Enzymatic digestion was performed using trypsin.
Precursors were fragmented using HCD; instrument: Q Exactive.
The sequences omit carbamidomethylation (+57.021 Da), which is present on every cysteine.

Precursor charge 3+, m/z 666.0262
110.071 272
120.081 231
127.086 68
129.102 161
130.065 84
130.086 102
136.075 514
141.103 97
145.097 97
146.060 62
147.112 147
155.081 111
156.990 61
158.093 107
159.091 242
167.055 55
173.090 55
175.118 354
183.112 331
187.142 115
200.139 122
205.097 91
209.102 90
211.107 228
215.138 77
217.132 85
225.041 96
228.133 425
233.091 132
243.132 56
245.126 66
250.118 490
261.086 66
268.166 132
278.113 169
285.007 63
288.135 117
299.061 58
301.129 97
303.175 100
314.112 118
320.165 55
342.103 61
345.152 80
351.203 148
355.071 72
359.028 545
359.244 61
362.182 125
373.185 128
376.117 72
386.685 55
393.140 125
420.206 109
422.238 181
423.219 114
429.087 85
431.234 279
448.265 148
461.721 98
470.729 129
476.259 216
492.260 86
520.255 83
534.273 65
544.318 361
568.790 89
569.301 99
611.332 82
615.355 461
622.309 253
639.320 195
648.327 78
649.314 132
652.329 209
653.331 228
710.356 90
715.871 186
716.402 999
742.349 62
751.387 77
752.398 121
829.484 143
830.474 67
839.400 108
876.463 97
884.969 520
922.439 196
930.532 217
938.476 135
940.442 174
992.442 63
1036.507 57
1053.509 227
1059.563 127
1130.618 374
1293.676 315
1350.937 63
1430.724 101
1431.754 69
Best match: INPGLAHYAETITALQQR (99%)
Chemical formula: C88H142N26O27; Calculated monoisotopic mass: 1995.0538 Da; Intensity explained: 42%; Neutral mass: 1995.057 Da
Annotation:
175.12	y(1)
303.18	y(2)
431.23	y(3)
544.32	y(4)
615.36	y(5)
716.40	y(6)
829.48	y(7)
930.53	y(8)
1130.62	y(10)
1293.68	y(11)
1430.72	y(12)
715.87	y(12)(2+)
751.39	y(13)(2+)
884.97	y(16)(2+)
228.13	b(2)
158.09	y(1)-17
211.11	b(2)-17
200.14	a(2)
268.17	internal PGL
476.26	internal PGLAH
639.32	internal PGLAHY
110.07	immonium H
136.08	immonium Y